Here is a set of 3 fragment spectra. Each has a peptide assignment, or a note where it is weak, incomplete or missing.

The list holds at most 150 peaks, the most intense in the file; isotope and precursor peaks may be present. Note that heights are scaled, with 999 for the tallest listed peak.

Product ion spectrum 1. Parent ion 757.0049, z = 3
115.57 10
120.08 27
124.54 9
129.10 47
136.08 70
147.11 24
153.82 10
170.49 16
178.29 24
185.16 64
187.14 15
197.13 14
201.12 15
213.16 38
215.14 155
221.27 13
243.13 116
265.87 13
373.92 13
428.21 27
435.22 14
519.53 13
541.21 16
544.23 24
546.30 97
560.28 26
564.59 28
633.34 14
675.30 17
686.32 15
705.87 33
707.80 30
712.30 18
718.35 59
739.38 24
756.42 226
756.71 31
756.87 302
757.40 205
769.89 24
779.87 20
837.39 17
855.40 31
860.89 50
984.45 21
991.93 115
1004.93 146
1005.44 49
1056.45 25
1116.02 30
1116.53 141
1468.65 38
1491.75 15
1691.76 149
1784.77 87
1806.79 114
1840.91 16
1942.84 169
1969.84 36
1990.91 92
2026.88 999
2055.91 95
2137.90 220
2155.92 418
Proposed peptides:
1) IEGYDDQVLITEHGDLGNSR plus a calcium ion in place of two protons (+37.947 Da), site not determined (0.90)
Source protein: F-actin-capping protein subunit alpha-1 (Capza1, P47753)
Location: 67-86
Organism: Mus musculus
Marked peaks:
546.30 → y5
718.35 → y7
855.40 → y8
428.21 → y8(2+)
984.45 → y9
705.87 → y13(2+)
769.89 → y14(2+)
1691.76 → y15
1806.79 → y16
1969.84 → y17
2026.88 → y18
2155.92 → y19
243.13 → b2
837.39 → y8-H2O
1004.93 → y18-H2O(2+)
2137.90 → y19-H2O
215.14 → a2
185.16 → VL-CO internal
213.16 → VL internal
136.08 → immonium Y
1005.44 → y18-H2O(2+) M+1

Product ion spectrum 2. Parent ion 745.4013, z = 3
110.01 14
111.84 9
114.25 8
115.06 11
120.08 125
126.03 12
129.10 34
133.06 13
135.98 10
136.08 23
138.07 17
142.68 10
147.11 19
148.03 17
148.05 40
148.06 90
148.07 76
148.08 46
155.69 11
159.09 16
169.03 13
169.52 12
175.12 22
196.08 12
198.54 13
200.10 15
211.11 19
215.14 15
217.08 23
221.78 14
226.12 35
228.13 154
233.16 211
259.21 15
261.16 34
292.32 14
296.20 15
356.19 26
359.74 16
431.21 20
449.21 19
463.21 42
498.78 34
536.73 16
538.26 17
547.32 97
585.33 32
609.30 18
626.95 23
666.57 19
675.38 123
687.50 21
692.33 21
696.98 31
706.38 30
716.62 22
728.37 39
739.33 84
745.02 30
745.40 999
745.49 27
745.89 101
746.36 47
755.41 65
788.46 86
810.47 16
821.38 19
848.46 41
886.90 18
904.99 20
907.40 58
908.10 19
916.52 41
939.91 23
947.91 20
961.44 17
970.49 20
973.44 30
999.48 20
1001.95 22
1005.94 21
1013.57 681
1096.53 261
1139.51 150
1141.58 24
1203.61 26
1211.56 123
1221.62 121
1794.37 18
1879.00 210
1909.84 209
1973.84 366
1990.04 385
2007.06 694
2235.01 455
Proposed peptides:
1) VQQAELH(+57.02)TGSLPQIQSTALR (0.35)
Marked peaks:
175.12 → y1
547.32 → y5
675.38 → y6
788.46 → y7
916.52 → y8
1013.57 → y9
1879.00 → y17
2007.06 → y18
228.13 → b2
356.19 → b3
1221.62 → b11
498.78 → y9-NH3(2+)
1990.04 → y18-NH3
211.11 → b2-NH3
538.26 → b5-H2O
1203.61 → b11-H2O
745.40 → precursor(3+)
200.10 → QA internal
226.12 → PQ internal

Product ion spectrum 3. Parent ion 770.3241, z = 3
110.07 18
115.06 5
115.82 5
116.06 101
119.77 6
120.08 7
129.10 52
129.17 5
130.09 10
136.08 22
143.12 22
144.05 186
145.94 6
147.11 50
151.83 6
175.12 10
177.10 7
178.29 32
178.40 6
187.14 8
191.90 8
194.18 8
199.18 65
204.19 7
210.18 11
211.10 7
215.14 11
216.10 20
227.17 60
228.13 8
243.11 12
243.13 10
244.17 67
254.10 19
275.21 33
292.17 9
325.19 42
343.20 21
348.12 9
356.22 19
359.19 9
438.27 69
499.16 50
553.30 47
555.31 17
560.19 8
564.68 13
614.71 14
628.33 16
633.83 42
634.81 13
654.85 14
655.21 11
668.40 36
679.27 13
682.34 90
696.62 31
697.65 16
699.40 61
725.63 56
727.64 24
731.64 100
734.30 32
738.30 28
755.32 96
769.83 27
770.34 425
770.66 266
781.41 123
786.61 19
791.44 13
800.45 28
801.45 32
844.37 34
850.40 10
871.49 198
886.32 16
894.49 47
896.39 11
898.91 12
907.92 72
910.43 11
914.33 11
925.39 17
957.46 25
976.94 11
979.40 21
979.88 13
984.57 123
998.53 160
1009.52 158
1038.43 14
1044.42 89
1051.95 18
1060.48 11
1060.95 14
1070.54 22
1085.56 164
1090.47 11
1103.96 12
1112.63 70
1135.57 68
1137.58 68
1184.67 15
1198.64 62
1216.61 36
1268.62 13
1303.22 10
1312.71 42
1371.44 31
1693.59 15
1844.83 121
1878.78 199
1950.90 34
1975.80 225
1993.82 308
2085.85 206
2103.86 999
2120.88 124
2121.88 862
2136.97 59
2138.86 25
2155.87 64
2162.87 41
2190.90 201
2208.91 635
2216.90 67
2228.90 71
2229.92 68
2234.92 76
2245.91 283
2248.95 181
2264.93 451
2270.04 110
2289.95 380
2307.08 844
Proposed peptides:
1) TSQNSELNNMQDLVEDYKK and an iron(III) ion in place of three protons (+52.911 Da), position not fixed by the fragments (0.90)
Source protein: Keratin, type II cytoskeletal 2 epidermal (KRT2, P35908)
Location: 248-266
Organism: Homo sapiens
Marked peaks:
147.11 → y1
275.21 → y2
438.27 → y3
553.30 → y4
682.34 → y5
781.41 → y6
894.49 → y7
1009.52 → y8
1137.58 → y9
1268.62 → y10
634.81 → y10(2+)
1878.78 → y15
2120.88 → y17
2162.87 → b18
129.10 → y1-H2O
130.09 → y1-NH3
1975.80 → y16-NH3
2103.86 → y17-NH3
136.08 → immonium Y

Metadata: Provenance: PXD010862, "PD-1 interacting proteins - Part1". This sample is of Mus musculus origin. Short-term expanded CD4+ T cells were lysed in n-dodecyl-β-maltoside buffer. Affinity purification was on Strep-Tactin beads with D-biotin elution, then tryptic digestion. Analysis was on an Orbitrap Fusion Lumos using DDA HCD for the spectral library and SWATH-MS for quantification. Digestion enzyme: trypsin. Tandem mass spectra were obtained on Orbitrap Fusion Lumos. Fragments with a clear isotope pattern were recalculated as singly charged ions.